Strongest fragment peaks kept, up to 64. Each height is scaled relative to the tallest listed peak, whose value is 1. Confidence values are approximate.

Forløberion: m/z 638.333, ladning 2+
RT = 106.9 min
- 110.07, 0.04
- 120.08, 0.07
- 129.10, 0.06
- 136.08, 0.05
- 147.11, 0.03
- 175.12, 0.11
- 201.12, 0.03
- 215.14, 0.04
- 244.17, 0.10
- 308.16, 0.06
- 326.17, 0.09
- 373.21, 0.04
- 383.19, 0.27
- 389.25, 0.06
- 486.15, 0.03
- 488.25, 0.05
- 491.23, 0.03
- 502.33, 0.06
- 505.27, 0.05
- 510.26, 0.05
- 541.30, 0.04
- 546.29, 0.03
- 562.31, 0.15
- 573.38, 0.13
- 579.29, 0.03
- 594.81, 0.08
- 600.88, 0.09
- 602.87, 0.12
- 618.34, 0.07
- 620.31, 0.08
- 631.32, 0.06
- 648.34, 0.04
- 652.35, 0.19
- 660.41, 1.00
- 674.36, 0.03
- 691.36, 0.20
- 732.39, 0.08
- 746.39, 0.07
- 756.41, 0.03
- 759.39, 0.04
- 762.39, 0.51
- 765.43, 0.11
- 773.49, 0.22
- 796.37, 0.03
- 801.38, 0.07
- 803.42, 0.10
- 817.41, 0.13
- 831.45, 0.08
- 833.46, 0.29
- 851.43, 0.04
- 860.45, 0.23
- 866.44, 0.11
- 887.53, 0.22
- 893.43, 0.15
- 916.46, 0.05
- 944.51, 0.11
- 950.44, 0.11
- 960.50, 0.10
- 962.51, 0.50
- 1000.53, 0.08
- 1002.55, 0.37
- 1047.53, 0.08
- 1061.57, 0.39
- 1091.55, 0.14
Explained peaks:
175.12,y1 +R
389.25,y3 +LT
502.33,y4 +I
573.38,y5 +A
660.41,y6 +S
773.49,y7 +I
887.53,y8 +N
1002.55,y9 +D
486.15,b5-NH3
Candidates, best first: {"GSEDNISAILTR": "99%"}
Modifications: none
Formula: C52H90N16O21
Share of listed intensity explained: 27%

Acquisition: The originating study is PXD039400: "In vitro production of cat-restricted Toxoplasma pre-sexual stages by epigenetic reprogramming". Species in the dataset: Homo sapiens and Toxoplasma gondii RH. The sample: strain: RH AP2XII-1 mAID / AP2XI-2 mAID; material: infected human foreskin fibroblast cells; genotype: AP2XII-1 and AP2XI-2 conditional double knockdown (auxin-inducible degron); treatment: indole-3-acetic acid (AP2 depletion); time: 48 h; medium: DMEM with 10% fetal bovine serum. Digestion protease: trypsin. Instrument | Q Exactive HF.